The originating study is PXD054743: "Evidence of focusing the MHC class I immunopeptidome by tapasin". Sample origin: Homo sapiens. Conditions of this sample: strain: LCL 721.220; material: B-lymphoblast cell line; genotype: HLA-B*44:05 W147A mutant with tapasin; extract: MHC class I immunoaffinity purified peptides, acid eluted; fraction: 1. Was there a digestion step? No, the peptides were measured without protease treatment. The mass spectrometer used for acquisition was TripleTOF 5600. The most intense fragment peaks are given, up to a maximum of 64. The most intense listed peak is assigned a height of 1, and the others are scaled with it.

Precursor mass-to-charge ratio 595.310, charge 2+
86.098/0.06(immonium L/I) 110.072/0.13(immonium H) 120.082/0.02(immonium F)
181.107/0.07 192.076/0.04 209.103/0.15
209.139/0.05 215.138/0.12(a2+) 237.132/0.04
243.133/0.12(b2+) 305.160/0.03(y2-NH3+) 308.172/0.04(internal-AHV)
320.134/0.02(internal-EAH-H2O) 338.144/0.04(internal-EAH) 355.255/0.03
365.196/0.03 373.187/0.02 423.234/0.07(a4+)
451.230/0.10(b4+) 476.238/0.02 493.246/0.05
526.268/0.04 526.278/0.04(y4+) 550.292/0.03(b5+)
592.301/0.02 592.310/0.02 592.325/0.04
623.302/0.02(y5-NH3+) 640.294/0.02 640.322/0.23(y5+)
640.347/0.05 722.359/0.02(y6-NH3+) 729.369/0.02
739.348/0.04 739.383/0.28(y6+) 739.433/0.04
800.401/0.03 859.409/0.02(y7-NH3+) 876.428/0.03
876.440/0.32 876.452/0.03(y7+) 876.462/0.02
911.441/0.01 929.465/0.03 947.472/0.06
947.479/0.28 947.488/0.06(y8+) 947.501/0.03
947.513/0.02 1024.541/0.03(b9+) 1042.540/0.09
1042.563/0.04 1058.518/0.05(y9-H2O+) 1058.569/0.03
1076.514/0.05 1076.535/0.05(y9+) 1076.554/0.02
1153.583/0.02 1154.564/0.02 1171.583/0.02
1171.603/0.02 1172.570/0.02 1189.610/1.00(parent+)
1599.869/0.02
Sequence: LEAHVNGFRF
Assignment confidence: very high, 99%
Share of listed intensity explained: 57%; Bond coverage: 7 of 9; Species: Homo sapiens; Observed mass: 1188.605 Da